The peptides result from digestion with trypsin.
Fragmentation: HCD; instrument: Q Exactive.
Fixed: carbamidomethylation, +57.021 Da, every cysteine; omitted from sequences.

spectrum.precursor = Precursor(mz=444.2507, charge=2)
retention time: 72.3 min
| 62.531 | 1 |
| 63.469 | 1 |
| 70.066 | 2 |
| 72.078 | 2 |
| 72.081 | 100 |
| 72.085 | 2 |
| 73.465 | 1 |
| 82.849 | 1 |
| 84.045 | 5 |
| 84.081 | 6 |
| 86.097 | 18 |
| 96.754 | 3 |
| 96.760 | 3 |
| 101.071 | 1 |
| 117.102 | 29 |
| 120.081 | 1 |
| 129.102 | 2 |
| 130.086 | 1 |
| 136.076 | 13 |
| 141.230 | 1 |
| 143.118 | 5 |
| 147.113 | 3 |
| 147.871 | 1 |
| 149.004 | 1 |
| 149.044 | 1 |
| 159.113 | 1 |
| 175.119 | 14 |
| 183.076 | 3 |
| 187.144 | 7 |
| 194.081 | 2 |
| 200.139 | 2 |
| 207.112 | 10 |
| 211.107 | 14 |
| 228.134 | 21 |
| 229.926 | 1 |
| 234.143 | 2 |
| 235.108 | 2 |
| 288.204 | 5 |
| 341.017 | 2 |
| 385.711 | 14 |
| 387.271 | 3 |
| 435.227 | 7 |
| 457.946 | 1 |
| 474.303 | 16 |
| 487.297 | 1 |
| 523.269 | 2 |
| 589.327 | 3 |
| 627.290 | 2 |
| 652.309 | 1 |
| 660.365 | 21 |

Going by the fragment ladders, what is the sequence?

Neutral precursor mass: 886.487 Da, from m/z 444.2507 at charge 2+.

The y series goes from the C-terminus, and its starting value is water plus a proton (19.018):
y1 175.119: +156.101 = R
y2 288.204: +113.085 = L/I
y3 387.271: +99.067 = V
y4 474.303: +87.032 = S
y5 589.327: +115.024 = D
y6 660.365: +71.038 = A
Last y ion to whole peptide (MH+): 227.13 = a gap that could be A + R, or L/I + N, or Q + V

Together the steps give (227.13 Da)ADSVLR, with each open stretch written as its mass. L stands for leucine or isoleucine, which have the same mass.

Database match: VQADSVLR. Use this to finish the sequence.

The gap of 227.13 is VQ, calculated 227.127.
Peptide mass: 886.487 Da (calculated).

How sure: 99%
Marked peaks: 175.119 -> y1, 288.204 -> y2, 387.271 -> y3, 474.303 -> y4, 589.327 -> y5, 660.365 -> y6, 228.134 -> b2, 385.711 -> y7-18(2+), 211.107 -> b2-17, 200.139 -> a2, 72.081 -> imm(V), 84.045 -> imm(Q-17), 86.097 -> imm(L/I), 101.071 -> imm(Q)